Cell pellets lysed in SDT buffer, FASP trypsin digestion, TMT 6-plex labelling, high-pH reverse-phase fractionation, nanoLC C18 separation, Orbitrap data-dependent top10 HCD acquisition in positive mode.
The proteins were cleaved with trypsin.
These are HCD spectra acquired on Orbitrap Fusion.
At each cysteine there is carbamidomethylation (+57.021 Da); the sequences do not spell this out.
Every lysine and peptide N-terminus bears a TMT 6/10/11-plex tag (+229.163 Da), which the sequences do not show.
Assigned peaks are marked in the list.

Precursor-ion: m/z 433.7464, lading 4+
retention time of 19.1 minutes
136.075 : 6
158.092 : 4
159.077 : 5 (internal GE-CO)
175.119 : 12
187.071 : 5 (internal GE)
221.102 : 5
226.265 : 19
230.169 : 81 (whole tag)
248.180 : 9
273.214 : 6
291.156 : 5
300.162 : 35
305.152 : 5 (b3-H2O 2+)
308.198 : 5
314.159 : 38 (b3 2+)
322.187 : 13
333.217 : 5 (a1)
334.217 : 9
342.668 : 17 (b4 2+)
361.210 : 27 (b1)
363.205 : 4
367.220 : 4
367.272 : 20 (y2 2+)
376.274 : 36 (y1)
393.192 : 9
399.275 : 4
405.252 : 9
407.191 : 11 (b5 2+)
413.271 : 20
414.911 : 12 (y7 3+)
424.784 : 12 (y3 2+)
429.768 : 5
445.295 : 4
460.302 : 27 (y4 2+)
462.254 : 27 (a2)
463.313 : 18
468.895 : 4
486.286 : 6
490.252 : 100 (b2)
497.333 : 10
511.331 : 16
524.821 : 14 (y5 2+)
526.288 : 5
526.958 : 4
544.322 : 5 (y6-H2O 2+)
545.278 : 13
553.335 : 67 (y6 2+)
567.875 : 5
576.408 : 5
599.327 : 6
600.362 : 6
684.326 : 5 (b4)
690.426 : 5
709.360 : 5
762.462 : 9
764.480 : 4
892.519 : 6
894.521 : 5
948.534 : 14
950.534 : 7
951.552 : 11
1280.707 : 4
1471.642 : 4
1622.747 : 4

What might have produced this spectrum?
MEHGEADKK - 0.99